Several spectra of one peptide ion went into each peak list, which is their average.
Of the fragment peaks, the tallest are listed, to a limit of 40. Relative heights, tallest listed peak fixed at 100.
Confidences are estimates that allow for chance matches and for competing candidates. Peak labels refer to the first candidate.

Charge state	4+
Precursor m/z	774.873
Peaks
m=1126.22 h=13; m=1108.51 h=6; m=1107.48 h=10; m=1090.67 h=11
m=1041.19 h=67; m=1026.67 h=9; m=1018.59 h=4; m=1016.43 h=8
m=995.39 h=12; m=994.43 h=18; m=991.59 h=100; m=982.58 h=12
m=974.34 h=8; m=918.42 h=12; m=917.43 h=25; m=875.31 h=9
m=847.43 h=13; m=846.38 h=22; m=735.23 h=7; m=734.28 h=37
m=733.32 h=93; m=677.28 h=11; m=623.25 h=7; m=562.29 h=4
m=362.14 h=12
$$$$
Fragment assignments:
362.14 → y3 +TNK
562.29 → y5 +EA
733.32 → y8 +GGG
846.38 → y9 +L
917.43 → y10 +A
1016.43 → y11 +V
623.25 → b6
994.43 → b10
1107.48 → b11 +L
991.59 → b20^2+
1041.19 → b21^2+ +V
1090.67 → b22^2+ +V
1126.22 → b23^2+ +A
677.28 → b7-17
982.58 → b20-18^2+
734.28 → y8 isotope
847.43 → y9 isotope
918.42 → y10 isotope
1108.51 → b11 isotope
Best match: VAHVSEANGELGDGKEASDDVVALGGGEATNK [high]
Calculated monoisotopic mass: 3095.4643 Da
Backbone bonds with an ion: 10 of 31
Order not fixed by the main ion series: V1-E6, A7-E10, G12-D20, E28-A29, T30-K32

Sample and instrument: Sampled organism(s): Zea mays. The technique used to fragment the peptides was HCD. MS2 resolution: low (0.5 m/z tolerance).